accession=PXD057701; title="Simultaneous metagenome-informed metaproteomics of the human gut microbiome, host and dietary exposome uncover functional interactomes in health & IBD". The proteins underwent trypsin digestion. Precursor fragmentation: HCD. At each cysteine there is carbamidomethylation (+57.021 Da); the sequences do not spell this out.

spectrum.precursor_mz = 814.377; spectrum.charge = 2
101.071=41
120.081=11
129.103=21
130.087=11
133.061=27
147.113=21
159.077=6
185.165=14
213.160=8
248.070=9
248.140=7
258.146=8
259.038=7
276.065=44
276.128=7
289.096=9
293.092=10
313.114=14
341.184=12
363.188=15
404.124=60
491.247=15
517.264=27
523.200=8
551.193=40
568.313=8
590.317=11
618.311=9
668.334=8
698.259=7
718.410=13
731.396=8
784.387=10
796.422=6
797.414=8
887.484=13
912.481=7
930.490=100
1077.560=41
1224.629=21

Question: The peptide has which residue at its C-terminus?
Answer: It is lysine (K).

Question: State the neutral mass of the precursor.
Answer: That works out to 1626.739 Da: (m/z − 1.00728) × 2.

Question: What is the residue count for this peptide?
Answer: Residue count: 13.

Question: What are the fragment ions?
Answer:
y1 +K: 147.113
y3 +SE: 363.188
y4 +Q: 491.247
y5 +V: 590.317
y6 +K: 718.410
y8 +PD: 930.490
y9 +F: 1077.560
y10 +F: 1224.629
b2 +DC: 276.065
b3 +Q: 404.124
b4 +F: 551.193
b5 +F: 698.259
y1-H2O: 129.103
y1-NH3: 130.087
y2-H2O: 258.146
y8-H2O: 912.481
y11-NH3++: 668.334
a2: 248.070
a4: 523.200
int. CQ: 289.096
int. PDK: 341.184
int. PDKVQ: 568.313
immonium Q: 101.071
immonium F: 120.081

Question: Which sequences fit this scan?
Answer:
  DCQFFPDKVQSEK - 0.99